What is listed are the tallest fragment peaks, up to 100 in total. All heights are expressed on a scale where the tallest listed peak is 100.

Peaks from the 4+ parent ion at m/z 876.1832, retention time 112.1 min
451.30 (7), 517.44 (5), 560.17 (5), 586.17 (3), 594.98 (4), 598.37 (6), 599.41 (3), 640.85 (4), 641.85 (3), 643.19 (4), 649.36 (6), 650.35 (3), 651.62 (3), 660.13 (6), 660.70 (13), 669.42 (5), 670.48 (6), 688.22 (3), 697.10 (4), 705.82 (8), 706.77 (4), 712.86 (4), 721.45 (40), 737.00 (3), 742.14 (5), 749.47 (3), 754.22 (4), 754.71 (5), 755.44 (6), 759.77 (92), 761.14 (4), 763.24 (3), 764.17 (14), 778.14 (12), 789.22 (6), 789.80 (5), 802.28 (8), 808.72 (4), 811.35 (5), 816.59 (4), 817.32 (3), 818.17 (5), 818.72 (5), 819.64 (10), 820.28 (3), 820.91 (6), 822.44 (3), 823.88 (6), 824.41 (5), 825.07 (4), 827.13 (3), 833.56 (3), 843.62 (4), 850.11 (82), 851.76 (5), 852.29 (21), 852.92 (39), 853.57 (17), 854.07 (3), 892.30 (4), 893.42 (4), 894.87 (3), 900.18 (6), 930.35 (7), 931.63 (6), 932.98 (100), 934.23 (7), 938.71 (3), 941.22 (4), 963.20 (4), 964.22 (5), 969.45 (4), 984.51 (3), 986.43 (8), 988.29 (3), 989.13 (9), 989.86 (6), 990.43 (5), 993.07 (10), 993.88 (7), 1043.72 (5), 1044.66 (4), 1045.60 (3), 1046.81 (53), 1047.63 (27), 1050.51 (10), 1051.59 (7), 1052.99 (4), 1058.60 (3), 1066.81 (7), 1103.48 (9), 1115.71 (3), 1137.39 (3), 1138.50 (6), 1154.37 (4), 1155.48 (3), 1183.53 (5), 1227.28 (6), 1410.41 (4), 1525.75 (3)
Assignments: 451.30 y_1, 759.77 y_10++, 852.92 y_12++, 989.13 y_14++, 1046.81 y_15++, 1103.48 y_16++, 649.36 b_3, 778.14 b_4, 892.30 b_5, 1050.51 b_7, 705.82 b_10++, 1525.75 b_11, 819.64 b_12++, 993.07 b_15++, 650.35 b_3 isotope, 1051.59 b_7 isotope
Leading candidate: [+304.2071]-AC[+57.0215]IENGTSC[+57.0215]IDIC[+57.0215]GEPQFLELMHAK[+304.2071] (confidence 0.99)
Modified residues: a TMTpro tag on the N-terminus, carbamidomethylation on C2, carbamidomethylation on C9, carbamidomethylation on C13 and a TMTpro tag on K25; Calculated monoisotopic mass: 3500.7057 Da; Precursor error: -0.6 ppm; Explained intensity: 30%; Backbone bonds with an ion: 11 of 24; Protein match: Saccharopine dehydrogenase-like oxidoreductase (Sccpdh, Q8R127); Precursor neutral mass: 3500.704 Da

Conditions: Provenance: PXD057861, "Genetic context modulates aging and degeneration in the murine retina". Sample species: Mus musculus. Recorded for this sample: material: retina; mixed conditions: nine mouse strains at 4, 12 and 18 months, both sexes, plus pooled carrier channel. The digesting enzyme was trypsin. The measurements used Orbitrap Eclipse as the mass spectrometer and CID for fragmentation. The fragment scans are low resolution (about ±0.5 m/z).